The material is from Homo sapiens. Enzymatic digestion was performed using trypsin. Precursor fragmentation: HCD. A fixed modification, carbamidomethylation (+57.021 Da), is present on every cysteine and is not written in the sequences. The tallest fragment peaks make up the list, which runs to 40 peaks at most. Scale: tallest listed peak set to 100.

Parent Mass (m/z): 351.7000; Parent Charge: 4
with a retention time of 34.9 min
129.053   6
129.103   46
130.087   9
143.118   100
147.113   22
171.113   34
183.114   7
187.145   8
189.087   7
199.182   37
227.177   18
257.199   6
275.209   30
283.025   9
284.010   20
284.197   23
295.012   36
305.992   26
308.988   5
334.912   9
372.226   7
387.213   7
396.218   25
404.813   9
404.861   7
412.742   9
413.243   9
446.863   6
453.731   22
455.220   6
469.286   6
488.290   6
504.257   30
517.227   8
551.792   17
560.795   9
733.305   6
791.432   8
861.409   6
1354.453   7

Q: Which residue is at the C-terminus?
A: Lysine, i.e. K.

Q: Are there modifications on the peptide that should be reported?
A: None to report.

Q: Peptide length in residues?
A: 13 residues.

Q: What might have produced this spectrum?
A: GILLTDGSEKDKK
Confidence: near certain, 99%
Runners-up: none

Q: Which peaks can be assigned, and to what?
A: 147.11 y1 +K; 275.21 y2 +K; 791.43 y7; 396.22 y7^2; 453.73 y8^2 +D; 504.26 y9^2 +T; 560.80 y10^2 +L; 171.11 b2 +GI; 284.20 b3 +L; 129.10 y1-H2O; 130.09 y1-NH3; 257.20 y2-H2O; 372.23 y3-H2O; 387.21 y7-H2O^2; 551.79 y10-H2O^2; 143.12 a2; 199.18 internal IL-CO; 227.18 internal IL